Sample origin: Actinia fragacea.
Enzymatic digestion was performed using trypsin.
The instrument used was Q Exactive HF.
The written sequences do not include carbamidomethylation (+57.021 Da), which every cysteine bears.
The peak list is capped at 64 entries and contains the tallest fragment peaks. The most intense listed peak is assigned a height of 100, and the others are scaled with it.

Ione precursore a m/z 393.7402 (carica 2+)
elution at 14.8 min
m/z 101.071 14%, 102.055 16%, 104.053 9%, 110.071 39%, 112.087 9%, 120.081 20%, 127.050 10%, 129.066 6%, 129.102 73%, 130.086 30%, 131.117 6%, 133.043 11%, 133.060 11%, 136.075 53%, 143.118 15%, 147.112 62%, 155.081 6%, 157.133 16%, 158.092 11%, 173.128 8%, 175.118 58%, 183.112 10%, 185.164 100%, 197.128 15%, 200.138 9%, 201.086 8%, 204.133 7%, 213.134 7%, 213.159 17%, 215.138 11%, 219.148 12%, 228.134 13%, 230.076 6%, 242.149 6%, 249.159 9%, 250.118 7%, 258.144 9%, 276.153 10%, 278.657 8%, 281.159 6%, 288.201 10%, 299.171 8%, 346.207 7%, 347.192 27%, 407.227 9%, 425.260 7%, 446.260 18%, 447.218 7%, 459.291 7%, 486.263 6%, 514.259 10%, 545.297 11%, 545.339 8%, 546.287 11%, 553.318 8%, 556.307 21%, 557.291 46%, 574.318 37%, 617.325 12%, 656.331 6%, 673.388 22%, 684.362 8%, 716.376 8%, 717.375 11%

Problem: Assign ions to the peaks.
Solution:
y1 +K	147.112
y2 +E	276.153
y3 +A	347.192
y4 +V	446.260
y5 +Q	574.318
y6 +V	673.388
b2 +LV	213.159
y1-H2O	129.102
y1-NH3	130.086
y2-H2O	258.144
y5-H2O	556.307
y5-NH3	557.291
y5-H2O^2+	278.657
a2	185.164
int QVA	299.171
Q immonium	101.071
E immonium	102.055

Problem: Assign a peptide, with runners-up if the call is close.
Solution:
1) LVQVAEK - 0.99